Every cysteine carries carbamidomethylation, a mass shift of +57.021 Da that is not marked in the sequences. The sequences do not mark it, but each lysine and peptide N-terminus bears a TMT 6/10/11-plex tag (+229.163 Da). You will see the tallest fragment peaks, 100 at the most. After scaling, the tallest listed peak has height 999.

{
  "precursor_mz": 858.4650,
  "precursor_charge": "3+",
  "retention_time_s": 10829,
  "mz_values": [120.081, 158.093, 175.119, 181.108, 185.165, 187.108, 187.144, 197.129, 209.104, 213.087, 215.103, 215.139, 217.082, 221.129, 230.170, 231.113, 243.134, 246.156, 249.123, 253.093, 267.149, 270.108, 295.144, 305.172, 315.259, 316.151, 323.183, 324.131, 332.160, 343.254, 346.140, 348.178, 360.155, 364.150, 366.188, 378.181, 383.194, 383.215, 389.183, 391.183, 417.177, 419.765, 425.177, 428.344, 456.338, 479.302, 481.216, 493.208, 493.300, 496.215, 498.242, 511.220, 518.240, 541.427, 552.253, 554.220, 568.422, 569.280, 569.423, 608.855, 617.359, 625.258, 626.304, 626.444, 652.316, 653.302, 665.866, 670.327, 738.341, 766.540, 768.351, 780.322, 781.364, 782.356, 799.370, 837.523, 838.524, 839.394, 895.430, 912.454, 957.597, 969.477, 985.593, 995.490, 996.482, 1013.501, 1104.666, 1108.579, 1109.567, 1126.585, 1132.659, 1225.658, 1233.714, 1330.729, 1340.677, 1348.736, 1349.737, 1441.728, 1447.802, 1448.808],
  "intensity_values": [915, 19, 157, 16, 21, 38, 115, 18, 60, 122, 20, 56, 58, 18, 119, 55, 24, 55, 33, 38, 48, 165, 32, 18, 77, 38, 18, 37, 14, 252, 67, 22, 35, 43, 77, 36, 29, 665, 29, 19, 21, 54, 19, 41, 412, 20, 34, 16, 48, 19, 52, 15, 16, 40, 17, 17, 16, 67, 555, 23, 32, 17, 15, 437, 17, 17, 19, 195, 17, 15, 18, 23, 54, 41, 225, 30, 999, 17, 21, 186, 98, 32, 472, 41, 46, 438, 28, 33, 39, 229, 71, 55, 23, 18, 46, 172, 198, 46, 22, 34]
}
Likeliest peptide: LLLGPDFFTDVITIETADHAR, high, 99%
Modified residues: only the fixed ones
Chemical formula: C115[13C]4H186N27[15N]O35
Precursor error: -0.3 ppm
Backbone bonds with an ion: 19 of 20
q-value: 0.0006
From protein: Major vault protein (MVP, Q14764)
Position in protein: 516-536
Protein's organism: Homo sapiens
Neutral mass: 2572.373 Da
Termini: one end was not made by the enzyme
Ion assignments:
imm. F 120.081
y1-NH3+ 158.093
y1+ 175.119
HA-CO internal 181.108
DV-CO internal 187.108
IT-CO internal 187.144
IT-H2O internal 197.129
HA internal 209.104
PD internal 213.087
DV internal 215.103
IT internal 215.139
TD internal 217.082
FT-CO internal 221.129
tag ion 230.170
FT-H2O internal 231.113
IE internal 243.134
y2+ 246.156
FT internal 249.123
DH internal 253.093
FF-CO internal 267.149
GPD internal 270.108
FF internal 295.144
a1+ 315.259
TDV internal 316.151
ADH internal 324.131
b1+ 343.254
FTD-H2O internal 346.140
PDF internal 360.155
FTD internal 364.150
y3-NH3+ 366.188
LGPD internal 383.194
y3+ 383.215
y7-H2O++ 391.183
GPDF internal 417.177
TADH internal 425.177
a2+ 428.344
b2+ 456.338
y4-NH3+ 481.216
y4+ 498.242
DFFT internal 511.220
a3+ 541.427
y5-NH3+ 552.253
y5+ 569.280
b3+ 569.423
b4+ 626.444
y6-H2O+ 652.316
y6-NH3+ 653.302
y6+ 670.327
y7-H2O+ 781.364
y7+ 799.370
b6+ 838.524
y8-NH3+ 895.430
y8+ 912.454
a7+ 957.597
b7+ 985.593
y9-H2O+ 995.490
y9-NH3+ 996.482
y9+ 1013.501
a8+ 1104.666
y10-H2O+ 1108.579
y10-NH3+ 1109.567
y10+ 1126.585
b8+ 1132.659
y11+ 1225.658
b9+ 1233.714
b10-H2O+ 1330.729
y12+ 1340.677
b10+ 1348.736
b10+ isotope 1349.737
y13+ 1441.728
b11+ 1447.802
b11+ isotope 1448.808

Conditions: Organism: Homo sapiens. The protease here was trypsin. Tandem mass spectra were obtained on Q Exactive by means of HCD fragmentation.